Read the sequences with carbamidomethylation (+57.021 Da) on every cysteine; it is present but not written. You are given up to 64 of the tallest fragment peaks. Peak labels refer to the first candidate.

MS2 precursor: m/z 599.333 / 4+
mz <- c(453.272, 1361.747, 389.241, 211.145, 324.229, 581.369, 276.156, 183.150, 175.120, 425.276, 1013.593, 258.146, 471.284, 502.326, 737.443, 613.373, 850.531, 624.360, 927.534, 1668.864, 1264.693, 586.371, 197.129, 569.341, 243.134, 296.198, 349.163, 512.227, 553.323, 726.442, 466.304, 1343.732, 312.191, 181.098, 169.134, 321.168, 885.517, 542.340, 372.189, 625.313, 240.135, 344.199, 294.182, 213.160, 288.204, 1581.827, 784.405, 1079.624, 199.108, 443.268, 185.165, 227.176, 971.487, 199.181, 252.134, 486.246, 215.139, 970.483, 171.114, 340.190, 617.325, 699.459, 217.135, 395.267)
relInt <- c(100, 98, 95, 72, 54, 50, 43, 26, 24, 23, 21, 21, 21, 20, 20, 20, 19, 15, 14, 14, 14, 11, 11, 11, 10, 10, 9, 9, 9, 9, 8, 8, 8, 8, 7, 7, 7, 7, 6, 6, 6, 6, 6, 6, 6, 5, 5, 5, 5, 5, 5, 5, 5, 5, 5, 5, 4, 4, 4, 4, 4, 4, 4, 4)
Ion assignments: 175.120 is y1 | 217.135 is a2 | 240.135 is internal-ISG-H2O | 258.146 is internal-ISG | 288.204 is y2 | 296.198 is internal-PVV | 344.199 is b3 | 349.163 is internal-PGGH | 395.267 is internal-PVVV | 443.268 is b4 | 466.304 is internal-PVVVA | 512.227 is internal-PGGHY | 542.340 is b5 | 553.323 is y4 | 613.373 is b6 | 624.360 is y5 | 625.313 is internal-PGGHYL | 737.443 is y6 | 850.531 is y7 | 1013.593 is y8 | 1264.693 is y11 | 1361.747 is y12 | 1581.827 is y14 | 1668.864 is y15
Ranked matches:
1. FPVVVAISGYPGGHYLLAQHLR [99%]
Modified residues: none
Chemical formula: C114H172N30O27
Intensity explained: 34%
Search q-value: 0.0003
Protein match: Esterase (SRIMR7_14750, A0ABY3Z4L6)
Protein positions: 162-183

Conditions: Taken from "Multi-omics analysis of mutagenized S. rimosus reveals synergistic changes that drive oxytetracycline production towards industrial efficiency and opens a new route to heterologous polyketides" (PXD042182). The biological source of the sample is Streptomyces rimosus subsp. rimosus. Experimental condition: material: cells. The digestion used trypsin. Which instrument? Q Exactive HF. Fragments with a clear isotope pattern were recalculated as singly charged ions.